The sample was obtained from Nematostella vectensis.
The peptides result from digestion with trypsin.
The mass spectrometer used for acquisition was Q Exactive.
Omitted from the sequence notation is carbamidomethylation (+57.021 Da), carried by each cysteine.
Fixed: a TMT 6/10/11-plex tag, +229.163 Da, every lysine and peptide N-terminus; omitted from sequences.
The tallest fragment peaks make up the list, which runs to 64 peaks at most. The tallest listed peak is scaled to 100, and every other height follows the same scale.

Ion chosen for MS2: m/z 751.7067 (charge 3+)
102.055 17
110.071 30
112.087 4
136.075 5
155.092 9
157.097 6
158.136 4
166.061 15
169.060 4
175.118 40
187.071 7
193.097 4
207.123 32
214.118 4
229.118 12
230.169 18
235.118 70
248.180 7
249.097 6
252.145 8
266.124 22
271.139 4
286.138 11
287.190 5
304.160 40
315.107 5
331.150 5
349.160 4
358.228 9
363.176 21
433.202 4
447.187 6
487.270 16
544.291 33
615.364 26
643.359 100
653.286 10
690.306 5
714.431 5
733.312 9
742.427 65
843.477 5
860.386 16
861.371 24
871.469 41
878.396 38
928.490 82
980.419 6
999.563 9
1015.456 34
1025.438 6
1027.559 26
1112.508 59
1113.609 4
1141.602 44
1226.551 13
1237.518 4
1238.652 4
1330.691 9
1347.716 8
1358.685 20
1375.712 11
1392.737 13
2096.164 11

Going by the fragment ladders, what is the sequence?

The precursor's neutral mass is 2252.098 Da, given m/z 751.7067 and charge 3+.

y ions read from the C-terminal end; the starting point is water plus a proton (19.018):
y1 175.118: +156.100 = R
y2 304.160: +129.042 = E
y3 433.202: +129.042 = E
y5 653.286: +220.084 = a gap that may be G + Y (this step gives no order)
y7 878.396: +225.110 = a gap that may be P + Q (this step gives no order)
y8 1015.456: +137.060 = H
y9 1112.508: +97.052 = P
y10 1226.551: +114.043 = N
From the final y ion to the whole peptide (MH+): 1026.55 = a stretch of undetermined residues

The b ions, taken from the N-terminus, build up from a proton (1.007):
b1 287.190: +286.183 = G with the terminal +229.16
b2 358.228: +71.038 = A
b3 487.270: +129.042 = E
b4 544.291: +57.021 = G
b5 643.359: +99.068 = V
b6 742.427: +99.068 = V
b7 871.469: +129.042 = E
b8 928.490: +57.021 = G
b9 1027.559: +99.069 = V
b10 1141.602: +114.043 = N
b11 1238.652: +97.050 = P
b12 1375.712: +137.060 = H

That gives GAEGVVEGVNPH[gap 225.110][gap 220.084]EER; these steps do not settle the rest.

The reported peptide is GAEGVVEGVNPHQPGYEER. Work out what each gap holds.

225.110 = QP (calculated 225.111)
220.084 = GY (calculated 220.085)
Its calculated mass is 2252.102 Da, and the precursor gives 2252.098.

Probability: 0.99
Peaks accounted for: 175.118 (y1) | 304.160 (y2) | 433.202 (y3) | 653.286 (y5) | 878.396 (y7) | 1015.456 (y8) | 1112.508 (y9) | 1226.551 (y10) | 287.190 (b1) | 358.228 (b2) | 487.270 (b3) | 544.291 (b4) | 643.359 (b5) | 742.427 (b6) | 871.469 (b7) | 928.490 (b8) | 1027.559 (b9) | 1141.602 (b10) | 1238.652 (b11) | 1375.712 (b12) | 733.312 (y6-NH3) | 860.386 (y7-H2O) | 861.371 (y7-NH3) | 1358.685 (b12-NH3) | 615.364 (a5) | 714.431 (a6) | 843.477 (a7) | 999.563 (a9) | 1113.609 (a10) | 1347.716 (a12) | 157.097 (GV internal) | 169.060 (EG-H2O internal) | 187.071 (EG internal) | 207.123 (PH-CO internal) | 214.118 (VN internal) | 229.118 (VE internal) | 235.118 (PH internal) | 266.124 (HQ internal) | 271.139 (GVN internal) | 286.138 (EGV internal) | 349.160 (NPH internal) | 363.176 (PHQ internal) | 447.187 (PGYE internal) | 102.055 (E immonium) | 110.071 (H immonium) | 112.087 (R-NH3 immonium) | 136.075 (Y immonium) | 230.169 (intact tag)